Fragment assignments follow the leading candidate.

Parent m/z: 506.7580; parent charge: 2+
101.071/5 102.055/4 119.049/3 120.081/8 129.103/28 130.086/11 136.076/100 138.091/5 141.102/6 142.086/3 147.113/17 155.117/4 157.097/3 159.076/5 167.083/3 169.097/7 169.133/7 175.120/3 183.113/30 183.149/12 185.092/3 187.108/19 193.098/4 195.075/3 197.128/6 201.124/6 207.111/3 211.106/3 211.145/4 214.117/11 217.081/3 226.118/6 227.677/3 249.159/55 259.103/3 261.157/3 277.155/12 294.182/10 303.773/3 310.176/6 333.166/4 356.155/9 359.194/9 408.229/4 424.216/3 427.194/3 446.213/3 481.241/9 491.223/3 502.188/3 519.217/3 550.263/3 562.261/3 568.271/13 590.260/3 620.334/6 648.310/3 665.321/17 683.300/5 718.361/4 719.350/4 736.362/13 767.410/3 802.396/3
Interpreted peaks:
136.076 → immonium Y
249.159 → a2
129.103 → y1-H2O
665.321 → y6
147.113 → y1
736.362 → y7
568.271 → y5
277.155 → b2
130.086 → y1-NH3
356.155 → PSGN internal
481.241 → y4
169.097 → AP internal
141.102 → AP-CO internal
310.176 → y2
333.166 → y6++
157.097 → PS-CO internal
550.263 → y5-H2O
519.217 → PSGNY internal
259.103 → SGN internal
424.216 → y3
167.083 → PS-H2O internal
185.092 → PS internal
Peptide: YIAPSGNYK (near certain)
Mods: none | Formula: C47H69N11O14 | Mass error: -1.1 ppm | Share of listed intensity explained: 58% | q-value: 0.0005 | Protein: V-type proton ATPase catalytic subunit A isoform 2 (Vha68-2, Q27331) | Position in protein: 175-183 | Organism: Drosophila melanogaster

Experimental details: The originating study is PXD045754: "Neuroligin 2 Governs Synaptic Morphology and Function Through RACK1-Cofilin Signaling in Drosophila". Sample organism: Drosophila melanogaster. Experimental condition: extract: affinity pull-down. The digest was prepared with trypsin. The fragmentation method was HCD, and the measurements were made on Q Exactive.